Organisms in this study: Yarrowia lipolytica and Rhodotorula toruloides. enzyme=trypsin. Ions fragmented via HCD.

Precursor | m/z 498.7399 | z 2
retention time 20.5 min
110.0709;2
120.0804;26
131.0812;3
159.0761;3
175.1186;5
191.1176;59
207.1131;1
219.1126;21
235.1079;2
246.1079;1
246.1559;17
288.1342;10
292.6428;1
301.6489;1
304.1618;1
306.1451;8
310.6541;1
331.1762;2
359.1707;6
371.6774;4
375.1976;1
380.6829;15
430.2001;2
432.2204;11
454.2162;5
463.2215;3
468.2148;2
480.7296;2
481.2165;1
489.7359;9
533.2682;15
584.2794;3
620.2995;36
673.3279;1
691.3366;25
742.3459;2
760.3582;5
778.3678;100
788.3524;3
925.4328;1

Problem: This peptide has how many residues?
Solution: Residue count: 10.

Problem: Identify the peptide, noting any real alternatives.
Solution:
1. AFSASTGAER	firm

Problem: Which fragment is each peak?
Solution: 120.0804 = imm. F; 131.0812 = SA-CO internal; 159.0761 = SA internal; 175.1186 = y1; 191.1176 = a2; 207.1131 = FS-CO internal; 219.1126 = b2; 235.1079 = FS internal; 246.1079 = SAS internal; 288.1342 = b3-H2O; 301.6489 = y6-H2O^2; 304.1618 = y2; 306.1451 = b3; 310.6541 = y6^2; 359.1707 = b4-H2O; 375.1976 = y3; 380.6829 = y8-H2O^2; 432.2204 = y4; 454.2162 = y9-H2O^2; 463.2215 = y9^2; 489.7359 = precursor-H2O^2; 533.2682 = y5; 620.2995 = y6; 673.3279 = y7-H2O; 691.3366 = y7; 760.3582 = y8-H2O; 778.3678 = y8; 925.4328 = y9